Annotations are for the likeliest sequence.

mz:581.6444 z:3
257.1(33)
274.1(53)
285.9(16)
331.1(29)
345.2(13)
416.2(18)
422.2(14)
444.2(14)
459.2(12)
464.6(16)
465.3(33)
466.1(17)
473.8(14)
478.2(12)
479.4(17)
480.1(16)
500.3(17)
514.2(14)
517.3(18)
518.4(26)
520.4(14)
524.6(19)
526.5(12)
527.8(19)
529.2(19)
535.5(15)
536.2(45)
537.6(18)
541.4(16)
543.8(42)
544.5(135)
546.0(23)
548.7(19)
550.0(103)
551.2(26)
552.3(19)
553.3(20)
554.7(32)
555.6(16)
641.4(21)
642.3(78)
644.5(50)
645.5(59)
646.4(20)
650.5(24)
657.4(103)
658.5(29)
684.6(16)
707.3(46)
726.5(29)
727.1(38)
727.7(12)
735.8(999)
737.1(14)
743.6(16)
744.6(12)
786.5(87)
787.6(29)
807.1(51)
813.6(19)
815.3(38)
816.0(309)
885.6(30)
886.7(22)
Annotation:
- 274.1: b2
- 331.1: b3
- 543.8: b9^2+
- 650.5: y11^2+
- 657.4: y6
- 658.5: y6 iso1
- 735.8: y13^2+
- 786.5: y7
- 787.6: y7 iso1
- 885.6: y8
Possible sequences:
* IC(cam)GLQTK(cam)VESPQGLR [80%]
* IC(cam)GLQTKVE(cam)SPQGLR [5%]
* something else [15%]
Positional isomers that this scan does not fully resolve.
Source protein: Vitelline membrane outer layer protein 1 (VMO1, P41366); Species: Gallus gallus

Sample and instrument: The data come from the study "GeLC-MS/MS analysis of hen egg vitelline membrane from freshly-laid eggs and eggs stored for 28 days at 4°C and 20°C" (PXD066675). The sample originates from Gallus gallus. The proteins were cleaved with trypsin. Measured on LTQ Orbitrap Velos. Fragment m/z values are accurate only to about 0.5.